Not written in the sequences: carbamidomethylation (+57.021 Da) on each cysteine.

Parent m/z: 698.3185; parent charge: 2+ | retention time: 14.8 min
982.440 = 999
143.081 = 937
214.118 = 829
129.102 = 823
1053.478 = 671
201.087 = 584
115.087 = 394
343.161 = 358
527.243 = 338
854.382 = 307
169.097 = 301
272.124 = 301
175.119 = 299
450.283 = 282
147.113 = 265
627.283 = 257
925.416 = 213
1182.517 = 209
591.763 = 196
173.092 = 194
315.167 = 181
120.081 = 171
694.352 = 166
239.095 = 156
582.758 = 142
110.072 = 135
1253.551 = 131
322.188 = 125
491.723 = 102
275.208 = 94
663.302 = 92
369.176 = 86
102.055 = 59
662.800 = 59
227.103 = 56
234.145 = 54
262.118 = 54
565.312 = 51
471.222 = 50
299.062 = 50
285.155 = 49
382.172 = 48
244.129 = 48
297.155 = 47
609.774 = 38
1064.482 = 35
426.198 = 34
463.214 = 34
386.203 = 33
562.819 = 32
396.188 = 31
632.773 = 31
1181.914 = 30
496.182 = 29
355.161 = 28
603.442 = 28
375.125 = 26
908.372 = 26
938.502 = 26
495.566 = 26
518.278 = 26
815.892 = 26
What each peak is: 102.06 Imm-E, 115.09 a2, 120.08 Imm-F, 143.08 b2, 173.09 internal AE-28, 175.12 y1, 201.09 internal AE, 214.12 b3, 244.13 internal DK, 272.12 internal AAE, 315.17 a4, 322.19 y2, 343.16 b4, 396.19 b5-18, 450.28 y3, 463.21 y7^2, 471.22 b6, 491.72 y8^2, 527.24 y9^2, 565.31 y4, 582.76 y10-18^2, 591.76 y10^2, 627.28 y11^2, 662.80 y12^2, 663.30 y12^2+i, 694.35 y5, 854.38 y6, 925.42 y7, 982.44 y8, 1053.48 y9, 1182.52 y10, 1253.55 y11
Likeliest peptide: AAAEAGACEDKFR (near certain, 99%)
Modified residues: only the fixed ones
Share of listed intensity explained: 77%
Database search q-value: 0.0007
Precursor neutral mass: 1394.622 Da

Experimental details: Peptides were produced with trypsin as the protease. The instrument used was Q Exactive HF.